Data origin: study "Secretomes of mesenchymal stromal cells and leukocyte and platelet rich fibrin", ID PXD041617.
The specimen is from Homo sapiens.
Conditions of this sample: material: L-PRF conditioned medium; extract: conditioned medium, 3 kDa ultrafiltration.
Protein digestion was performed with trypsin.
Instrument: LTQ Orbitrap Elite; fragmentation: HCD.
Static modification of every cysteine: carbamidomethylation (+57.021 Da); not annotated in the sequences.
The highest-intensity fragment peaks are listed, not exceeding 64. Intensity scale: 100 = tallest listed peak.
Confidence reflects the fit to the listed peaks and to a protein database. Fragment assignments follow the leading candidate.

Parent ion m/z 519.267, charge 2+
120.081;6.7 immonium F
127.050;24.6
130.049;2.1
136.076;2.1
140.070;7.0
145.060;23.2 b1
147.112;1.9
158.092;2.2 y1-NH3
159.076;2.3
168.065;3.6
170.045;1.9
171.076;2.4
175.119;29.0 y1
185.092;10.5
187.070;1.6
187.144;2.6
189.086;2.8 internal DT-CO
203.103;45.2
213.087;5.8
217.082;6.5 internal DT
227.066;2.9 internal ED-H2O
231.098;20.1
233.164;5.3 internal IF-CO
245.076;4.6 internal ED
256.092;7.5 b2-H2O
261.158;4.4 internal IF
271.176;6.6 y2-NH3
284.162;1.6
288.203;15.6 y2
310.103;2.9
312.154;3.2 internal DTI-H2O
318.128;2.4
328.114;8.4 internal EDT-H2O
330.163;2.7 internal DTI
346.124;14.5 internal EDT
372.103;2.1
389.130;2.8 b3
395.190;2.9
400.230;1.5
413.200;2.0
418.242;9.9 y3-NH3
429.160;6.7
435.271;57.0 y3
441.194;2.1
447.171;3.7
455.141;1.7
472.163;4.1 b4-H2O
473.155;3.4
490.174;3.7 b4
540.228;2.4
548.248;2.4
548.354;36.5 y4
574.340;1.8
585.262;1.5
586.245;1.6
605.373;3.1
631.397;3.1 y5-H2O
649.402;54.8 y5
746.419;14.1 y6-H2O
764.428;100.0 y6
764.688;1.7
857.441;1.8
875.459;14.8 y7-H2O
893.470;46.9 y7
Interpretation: [Carbamyl]-TEDTIFLR
Confidence: good, 90%
Mods: carbamylation on the N-terminus
Molecular formula: C45H72N12O16
Monoisotopic mass: 1036.5189 Da
Intensity explained: 73%
Bonds covered: 7 of 7
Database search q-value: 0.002